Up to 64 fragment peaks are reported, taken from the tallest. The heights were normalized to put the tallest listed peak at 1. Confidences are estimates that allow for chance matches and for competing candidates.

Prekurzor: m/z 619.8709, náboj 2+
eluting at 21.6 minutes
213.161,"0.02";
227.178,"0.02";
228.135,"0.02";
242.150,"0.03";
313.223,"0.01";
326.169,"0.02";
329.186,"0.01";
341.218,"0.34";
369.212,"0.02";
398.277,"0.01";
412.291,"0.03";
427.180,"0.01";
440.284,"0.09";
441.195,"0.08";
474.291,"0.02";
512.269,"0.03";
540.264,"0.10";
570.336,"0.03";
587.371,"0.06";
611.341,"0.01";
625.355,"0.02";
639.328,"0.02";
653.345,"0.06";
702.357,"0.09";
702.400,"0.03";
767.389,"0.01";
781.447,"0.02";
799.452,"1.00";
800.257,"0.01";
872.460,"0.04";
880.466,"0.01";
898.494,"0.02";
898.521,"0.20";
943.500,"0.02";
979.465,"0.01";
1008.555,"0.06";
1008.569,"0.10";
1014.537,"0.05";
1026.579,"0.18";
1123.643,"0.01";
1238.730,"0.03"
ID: VLQVPDIDVLK (confidence 0.99)
Modifications: none
Molecular formula: C57H99N13O17
Precursor mass error: -0.8 ppm
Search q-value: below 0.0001
From protein: Meso-diaminopimelate D-dehydrogenase (Amuc_0581, B2UPE1)
Location: 207-217
Organism: Akkermansia muciniphila
Neutral mass: 1237.727 Da
Fragment assignments: y4 474.291, y5 587.371, y6 702.400, y7 799.452, y8 898.521, y9 1026.579, y10++ 570.336, b2 213.161, b3 341.218, b4 440.284, b8 880.466, y7-H2O 781.447, y9-H2O 1008.569, a3 313.223, a4 412.291, p 1238.730, internal QV 228.135, internal LQ 242.150, internal PDI 326.169, internal PDID 441.195, internal PDIDV 540.264, internal PDIDVL 653.345
Probable second peptide in the scan: ILAAGLPDMLAR/2 at m/z 620.86, with y6 702.357, y8 872.460, y9 943.500, y10 1014.537

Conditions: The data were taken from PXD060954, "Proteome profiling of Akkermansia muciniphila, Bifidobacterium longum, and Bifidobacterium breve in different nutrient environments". The origin of the sample is Akkermansia muciniphila ATCC BAA-835. The sample: strain: ATCC BAA-835; treatment: monoculture; medium: BHI base medium; material: cell pellet; time: 24 h. The digest was prepared with trypsin. Data were collected on timsTOF Pro.